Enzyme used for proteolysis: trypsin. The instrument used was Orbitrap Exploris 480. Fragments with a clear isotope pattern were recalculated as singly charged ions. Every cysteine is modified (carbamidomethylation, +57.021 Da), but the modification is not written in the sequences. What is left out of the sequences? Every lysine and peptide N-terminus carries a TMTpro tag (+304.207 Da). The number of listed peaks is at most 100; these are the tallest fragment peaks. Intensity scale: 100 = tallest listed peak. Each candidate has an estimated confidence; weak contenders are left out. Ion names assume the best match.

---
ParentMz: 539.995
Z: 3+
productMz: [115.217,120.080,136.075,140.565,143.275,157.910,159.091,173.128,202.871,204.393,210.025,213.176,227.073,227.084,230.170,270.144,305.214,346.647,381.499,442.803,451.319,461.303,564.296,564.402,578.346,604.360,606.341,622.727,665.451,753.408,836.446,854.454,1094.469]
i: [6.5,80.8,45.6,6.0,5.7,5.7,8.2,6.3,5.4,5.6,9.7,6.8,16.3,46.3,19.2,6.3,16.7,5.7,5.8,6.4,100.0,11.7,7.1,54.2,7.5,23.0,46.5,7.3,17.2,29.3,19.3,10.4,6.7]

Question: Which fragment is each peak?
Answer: 451.319 is y(1), 564.402 is y(2), 665.451 is y(3), 606.341 is b(3), 753.408 is b(4), 854.454 is b(5), 836.446 is b(5)-H2O, 578.346 is a(3), 120.080 is immonium F, 305.214 is cleaved tag

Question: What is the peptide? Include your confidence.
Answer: TAEFTVTLK - almost certain, 99%

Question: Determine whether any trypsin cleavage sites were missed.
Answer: No, none.

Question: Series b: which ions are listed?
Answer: b3, b4 and b5.

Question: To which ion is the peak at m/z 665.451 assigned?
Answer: The annotation at m/z 665.451 is y(3), which stands for the last 3 residues (TLK), charge 1+.